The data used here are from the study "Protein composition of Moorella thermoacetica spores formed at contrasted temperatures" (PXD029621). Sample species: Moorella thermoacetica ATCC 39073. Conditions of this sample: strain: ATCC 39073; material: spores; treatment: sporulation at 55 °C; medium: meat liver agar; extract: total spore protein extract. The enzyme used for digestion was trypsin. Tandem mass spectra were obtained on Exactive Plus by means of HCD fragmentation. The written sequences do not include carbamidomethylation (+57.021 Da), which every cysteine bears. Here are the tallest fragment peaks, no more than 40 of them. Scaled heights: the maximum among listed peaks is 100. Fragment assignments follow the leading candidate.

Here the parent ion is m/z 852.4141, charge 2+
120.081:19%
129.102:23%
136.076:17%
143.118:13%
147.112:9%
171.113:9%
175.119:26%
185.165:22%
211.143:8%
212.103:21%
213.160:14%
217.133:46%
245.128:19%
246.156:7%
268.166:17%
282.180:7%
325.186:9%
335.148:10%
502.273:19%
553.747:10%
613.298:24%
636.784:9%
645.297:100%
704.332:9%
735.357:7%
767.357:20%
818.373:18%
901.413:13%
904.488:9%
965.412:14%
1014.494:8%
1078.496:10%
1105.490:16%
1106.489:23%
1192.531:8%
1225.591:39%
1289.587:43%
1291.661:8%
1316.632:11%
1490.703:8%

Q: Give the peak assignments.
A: y1 +R at 175.119, y2 +A at 246.156, y4 +QQ at 502.273, y6 +SD at 704.332, y7 +N at 818.373, y8 +M[+15.9949] at 965.412, y9 +L at 1078.496, y10 +N at 1192.531, y11 +P at 1289.587, y11^2 at 645.297, y13^2 +PF at 767.357, b2 +GL at 171.113, b3 +P at 268.166, y8-CH4SO at 901.413, y9-CH4SO at 1014.494, y11-CH4SO at 1225.591, y11-CH4SO^2 at 613.298, y11-NH3^2 at 636.784, y13-CH4SO^2 at 735.357, a2 at 143.118, internal-LP at 211.143, internal-PN at 212.103, internal-PF-CO at 217.133, internal-PF at 245.128, internal-PNL at 325.186, Imm-F at 120.081

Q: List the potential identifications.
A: GLPFPNLM[+15.9949]NSDQQAR, probability 99%